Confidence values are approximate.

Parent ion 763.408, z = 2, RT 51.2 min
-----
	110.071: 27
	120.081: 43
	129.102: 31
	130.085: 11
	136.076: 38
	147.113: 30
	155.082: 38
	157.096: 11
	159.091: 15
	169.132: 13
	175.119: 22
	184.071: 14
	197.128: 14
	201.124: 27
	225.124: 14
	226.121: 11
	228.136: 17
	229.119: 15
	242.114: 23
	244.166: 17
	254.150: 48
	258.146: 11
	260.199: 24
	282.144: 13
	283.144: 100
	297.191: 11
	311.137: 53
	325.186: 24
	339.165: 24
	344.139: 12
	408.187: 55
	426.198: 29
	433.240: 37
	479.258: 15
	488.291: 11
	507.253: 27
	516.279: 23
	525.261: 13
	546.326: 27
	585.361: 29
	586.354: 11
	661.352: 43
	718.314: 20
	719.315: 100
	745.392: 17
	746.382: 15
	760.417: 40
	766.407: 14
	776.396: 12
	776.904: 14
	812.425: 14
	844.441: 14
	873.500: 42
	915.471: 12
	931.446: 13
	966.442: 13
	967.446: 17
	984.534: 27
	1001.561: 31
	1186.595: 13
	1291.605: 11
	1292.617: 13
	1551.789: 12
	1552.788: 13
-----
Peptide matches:
1. [Gln->pyro-Glu]-QLGGSVQLVDIGTQK: 0.90
Chemical formula: C66H112N18O23
Calculated monoisotopic mass: 1524.8148 Da
Explained intensity: 39%
Cleavages seen: 11 of 14
Taxon: Bos taurus
Peak annotations: y1 147.113 | y4 433.240 | y5 546.326 | y6 661.352 | y7 760.417 | y8 873.500 | y9 1001.561 | b2 225.124 | b3 282.144 | b4 339.165 | b5 426.198 | b6 525.261 | b8 766.407 | y1-H2O 129.102 | y1-NH3 130.085 | y2-NH3 258.146 | y9-NH3 984.534 | b5-H2O 408.187 | b6-H2O 507.253 | a2 197.128 | a3 254.150 | internal LGG 228.136

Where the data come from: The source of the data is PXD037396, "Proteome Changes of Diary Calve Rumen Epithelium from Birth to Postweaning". Taxon: Bos taurus. The sample: strain: Holstein; material: rumen epithelium. Enzyme used for proteolysis: trypsin. Instrument and fragmentation method: Q Exactive HF, HCD.